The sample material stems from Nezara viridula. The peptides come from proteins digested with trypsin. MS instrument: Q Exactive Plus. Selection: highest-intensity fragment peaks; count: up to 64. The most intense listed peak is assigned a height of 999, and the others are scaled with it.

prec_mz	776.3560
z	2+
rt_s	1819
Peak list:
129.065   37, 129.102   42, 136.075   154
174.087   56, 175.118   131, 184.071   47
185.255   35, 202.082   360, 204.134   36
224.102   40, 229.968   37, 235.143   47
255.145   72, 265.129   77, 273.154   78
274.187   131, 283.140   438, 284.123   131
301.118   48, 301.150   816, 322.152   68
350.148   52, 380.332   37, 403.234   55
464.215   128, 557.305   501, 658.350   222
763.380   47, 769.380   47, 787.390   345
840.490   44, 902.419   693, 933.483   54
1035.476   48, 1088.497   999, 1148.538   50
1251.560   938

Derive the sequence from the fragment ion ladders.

Precursor: m/z 776.3560; charge: 2+; neutral mass: 1550.697 Da.

The y series is read from the C-terminus and starts from water plus a proton (19.018):
y1 175.118: +156.100 = R
y2 274.187: +99.069 = V
y 557.305: +283.118 = possibly P + W (order not shown)
y 658.350: +101.045 = T
y 787.390: +129.040 = E
y 902.419: +115.029 = D
y 1088.497: +186.078 = W
y 1251.560: +163.063 = Y
Mass difference, last y ion to MH+: 300.14 = a stretch of undetermined residues

b series, N-terminal end first, starting from the mass of a proton (1.007):
b2 202.082: +201.075 = possibly N + S (order not shown)
b3 301.150: +99.068 = V
b4 464.215: +163.065 = Y

Result: (201.075 Da)VYWDET(283.118 Da)VR, incomplete where a mass is shown.

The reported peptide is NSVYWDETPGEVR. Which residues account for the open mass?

201.075 Da is NS, whose residues add up to 201.075.
283.118 Da is PGE, whose residues add up to 283.117.
Total: 1550.700 Da calculated, 1550.697 Da from the precursor.

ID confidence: 0.99
Annotated peaks: 136.08 = imm. Y; 174.09 = a2; 175.12 = y1; 184.07 = b2-H2O; 202.08 = b2; 273.15 = a3; 274.19 = y2; 283.14 = b3-H2O; 284.12 = b3-NH3; 301.15 = b3; 322.15 = internal-YW-CO; 350.15 = internal-YW; 464.22 = b4; 557.31 = y5; 658.35 = y6; 769.38 = y7-H2O; 787.39 = y7; 902.42 = y8; 1088.50 = y9; 1251.56 = y10